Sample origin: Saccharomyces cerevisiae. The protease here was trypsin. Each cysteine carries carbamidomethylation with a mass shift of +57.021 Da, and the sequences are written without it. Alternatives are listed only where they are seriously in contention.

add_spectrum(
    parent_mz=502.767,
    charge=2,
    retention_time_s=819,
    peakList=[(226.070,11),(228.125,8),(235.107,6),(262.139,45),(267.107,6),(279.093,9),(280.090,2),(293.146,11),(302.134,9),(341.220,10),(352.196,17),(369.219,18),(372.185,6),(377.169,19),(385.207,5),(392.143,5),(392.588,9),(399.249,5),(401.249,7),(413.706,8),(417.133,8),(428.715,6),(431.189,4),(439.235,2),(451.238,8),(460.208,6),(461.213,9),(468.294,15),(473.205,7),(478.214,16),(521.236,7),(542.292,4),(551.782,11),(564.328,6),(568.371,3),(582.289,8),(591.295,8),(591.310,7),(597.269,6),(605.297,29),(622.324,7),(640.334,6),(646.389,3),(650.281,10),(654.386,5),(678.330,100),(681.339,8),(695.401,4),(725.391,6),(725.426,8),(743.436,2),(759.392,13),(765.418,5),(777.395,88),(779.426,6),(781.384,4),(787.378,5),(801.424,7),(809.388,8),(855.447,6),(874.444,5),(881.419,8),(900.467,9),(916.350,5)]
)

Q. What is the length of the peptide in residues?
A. 9 residues.

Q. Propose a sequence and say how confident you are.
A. NLVSLTDDK
Estimated probability: 99%
Also possible: n/a

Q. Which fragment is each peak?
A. y2 (262.139) | y3 (377.169) | y4-H2O (460.208) | y4 (478.214) | y5 (591.295) | y6 (678.330) | y7-H2O (759.392) | y7 (777.395)